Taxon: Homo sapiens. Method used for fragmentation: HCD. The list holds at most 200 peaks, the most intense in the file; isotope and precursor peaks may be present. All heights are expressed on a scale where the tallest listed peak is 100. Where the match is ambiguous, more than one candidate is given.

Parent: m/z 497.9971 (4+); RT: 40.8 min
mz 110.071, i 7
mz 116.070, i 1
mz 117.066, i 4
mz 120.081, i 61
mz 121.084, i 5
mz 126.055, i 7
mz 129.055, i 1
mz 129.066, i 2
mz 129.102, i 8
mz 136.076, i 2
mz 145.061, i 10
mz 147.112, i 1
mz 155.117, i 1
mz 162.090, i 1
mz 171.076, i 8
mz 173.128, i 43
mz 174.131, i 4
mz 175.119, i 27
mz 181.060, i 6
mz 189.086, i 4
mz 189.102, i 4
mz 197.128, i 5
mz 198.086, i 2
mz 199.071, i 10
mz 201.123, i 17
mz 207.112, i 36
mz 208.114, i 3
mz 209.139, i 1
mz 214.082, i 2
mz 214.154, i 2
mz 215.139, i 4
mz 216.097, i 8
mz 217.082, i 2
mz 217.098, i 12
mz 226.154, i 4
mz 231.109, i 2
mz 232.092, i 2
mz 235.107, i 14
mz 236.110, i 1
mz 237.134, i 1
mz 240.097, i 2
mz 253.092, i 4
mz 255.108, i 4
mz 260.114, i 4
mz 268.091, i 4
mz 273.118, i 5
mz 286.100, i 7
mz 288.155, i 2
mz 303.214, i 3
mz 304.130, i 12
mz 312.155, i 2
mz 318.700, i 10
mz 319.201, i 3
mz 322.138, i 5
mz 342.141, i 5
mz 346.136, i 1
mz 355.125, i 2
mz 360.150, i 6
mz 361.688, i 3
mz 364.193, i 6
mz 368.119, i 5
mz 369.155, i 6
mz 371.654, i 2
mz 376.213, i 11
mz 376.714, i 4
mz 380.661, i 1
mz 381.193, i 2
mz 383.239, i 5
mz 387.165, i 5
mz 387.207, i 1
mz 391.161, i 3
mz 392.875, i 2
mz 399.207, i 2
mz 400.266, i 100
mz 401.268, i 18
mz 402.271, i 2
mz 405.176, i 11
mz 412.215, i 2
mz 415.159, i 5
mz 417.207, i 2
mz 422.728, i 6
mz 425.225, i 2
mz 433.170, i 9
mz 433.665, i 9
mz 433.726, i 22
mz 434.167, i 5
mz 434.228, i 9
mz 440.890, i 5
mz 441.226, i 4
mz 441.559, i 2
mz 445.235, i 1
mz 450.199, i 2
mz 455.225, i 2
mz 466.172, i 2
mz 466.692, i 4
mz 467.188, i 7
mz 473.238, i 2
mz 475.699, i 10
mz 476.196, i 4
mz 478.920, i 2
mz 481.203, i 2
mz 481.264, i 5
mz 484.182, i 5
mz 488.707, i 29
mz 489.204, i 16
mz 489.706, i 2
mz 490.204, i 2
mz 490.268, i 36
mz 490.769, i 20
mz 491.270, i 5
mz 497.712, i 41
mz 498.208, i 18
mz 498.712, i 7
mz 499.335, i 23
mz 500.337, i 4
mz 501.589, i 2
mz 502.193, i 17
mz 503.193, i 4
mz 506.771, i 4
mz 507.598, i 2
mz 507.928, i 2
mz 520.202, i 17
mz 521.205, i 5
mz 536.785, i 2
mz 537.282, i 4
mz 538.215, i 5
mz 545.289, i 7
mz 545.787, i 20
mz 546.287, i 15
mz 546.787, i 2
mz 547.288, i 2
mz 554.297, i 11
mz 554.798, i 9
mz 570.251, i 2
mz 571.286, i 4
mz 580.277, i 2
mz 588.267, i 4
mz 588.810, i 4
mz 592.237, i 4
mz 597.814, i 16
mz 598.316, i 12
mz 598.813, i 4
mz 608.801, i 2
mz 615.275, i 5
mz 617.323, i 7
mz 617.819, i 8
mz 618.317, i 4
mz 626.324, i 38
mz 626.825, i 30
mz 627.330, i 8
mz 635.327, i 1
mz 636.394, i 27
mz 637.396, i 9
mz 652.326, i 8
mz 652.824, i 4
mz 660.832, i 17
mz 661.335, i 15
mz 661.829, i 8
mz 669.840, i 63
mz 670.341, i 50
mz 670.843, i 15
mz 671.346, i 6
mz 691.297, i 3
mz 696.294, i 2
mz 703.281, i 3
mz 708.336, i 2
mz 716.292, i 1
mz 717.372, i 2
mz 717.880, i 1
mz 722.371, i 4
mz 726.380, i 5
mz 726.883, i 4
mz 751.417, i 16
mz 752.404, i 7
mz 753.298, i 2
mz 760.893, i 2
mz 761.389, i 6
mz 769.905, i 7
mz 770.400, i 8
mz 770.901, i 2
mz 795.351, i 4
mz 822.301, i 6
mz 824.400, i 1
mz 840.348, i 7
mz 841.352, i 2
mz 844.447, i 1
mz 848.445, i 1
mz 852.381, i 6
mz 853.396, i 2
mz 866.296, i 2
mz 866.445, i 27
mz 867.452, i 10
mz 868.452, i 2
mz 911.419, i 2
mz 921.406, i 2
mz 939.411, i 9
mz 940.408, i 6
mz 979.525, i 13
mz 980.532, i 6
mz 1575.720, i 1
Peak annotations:
m/z 175.119: y1
m/z 303.214: y2
m/z 400.266: y3
m/z 636.394: y5
m/z 318.700: y5++
m/z 751.417: y6
m/z 376.213: y6++
m/z 866.445: y7
m/z 433.726: y7++
m/z 979.525: y8
m/z 490.268: y8++
m/z 554.297: y9++
m/z 597.814: y10++
m/z 626.324: y11++
m/z 669.840: y12++
m/z 726.380: y13++
m/z 769.905: y14++
m/z 217.082: b2
m/z 538.215: b5
m/z 795.351: b8
m/z 383.239: y3-NH3
m/z 481.264: y8-H2O++
m/z 545.289: y9-H2O++
m/z 545.787: y9-NH3++
m/z 588.810: y10-H2O++
m/z 617.323: y11-H2O++
m/z 660.832: y12-H2O++
m/z 717.372: y13-H2O++
m/z 760.893: y14-H2O++
m/z 761.389: y14-NH3++
m/z 199.071: b2-H2O
m/z 286.100: b3-H2O
m/z 433.170: b4-H2O
m/z 520.202: b5-H2O
m/z 189.086: a2
m/z 117.066: internal SG-CO
m/z 145.061: internal SG
m/z 173.128: internal SL-CO
m/z 197.128: internal VP
m/z 198.086: internal SQ-H2O
m/z 201.123: internal SL
m/z 207.112: internal SF-CO
m/z 209.139: internal HV-CO
m/z 214.082: internal SGS-H2O
m/z 216.097: internal SQ
m/z 217.098: internal SF-H2O
m/z 226.154: internal PK
m/z 232.092: internal SGS
m/z 235.107: internal SF
m/z 237.134: internal HV
m/z 253.092: internal DH
m/z 255.108: internal GSQ-H2O
m/z 273.118: internal GSQ
m/z 288.155: internal SLS
m/z 304.130: internal SSF-H2O
m/z 322.138: internal SSF
m/z 360.150: internal SGSQ
m/z 368.119: internal DDH
m/z 467.188: internal DDHV
m/z 481.203: internal IDDH
m/z 110.071: imm H
m/z 120.081: imm F
m/z 121.084: imm F 13C
m/z 174.131: internal SL-CO 13C
m/z 208.114: internal SF-CO 13C
m/z 236.110: internal SF 13C
m/z 319.201: y5++ 13C
m/z 376.714: y6++ 13C
m/z 401.268: y3 13C
m/z 402.271: y3 13C2
m/z 434.228: y7++ 13C
m/z 490.769: y8++ 13C
m/z 491.270: y8++ 13C2
m/z 521.205: b5-H2O 13C
m/z 546.287: y9-NH3++ 13C
m/z 546.787: y9-NH3++ 13C2
m/z 547.288: y9-NH3++ 13C3
m/z 554.798: y9++ 13C
m/z 598.316: y10++ 13C
m/z 598.813: y10++ 13C2
m/z 626.825: y11++ 13C
m/z 627.330: y11++ 13C2
m/z 637.396: y5 13C
m/z 661.335: y12-H2O++ 13C
m/z 670.341: y12++ 13C
m/z 670.843: y12++ 13C2
m/z 671.346: y12++ 13C3
m/z 717.880: y13-H2O++ 13C
m/z 726.883: y13++ 13C
m/z 770.400: y14++ 13C
m/z 770.901: y14++ 13C2
m/z 867.452: y7 13C
m/z 868.452: y7 13C2
m/z 980.532: y8 13C
Peptide candidates:
* ESSFSLSGSQIDDHVPKR, probability 99%
Molecular formula: C84H133N25O31
Theoretical neutral mass: 1987.9599 Da
Error: -0.3 ppm
Matched intensity: 70%
Backbone bonds with an ion: 14 of 17
From protein: Dihydropyrimidinase-related protein 5 (DPYSL5, Q9BPU6)
Location: 530-547
Species: Homo sapiens
Measured neutral mass: 1987.959 Da
Stretches of unproven order: E1-S2, S3-F4, H14-V15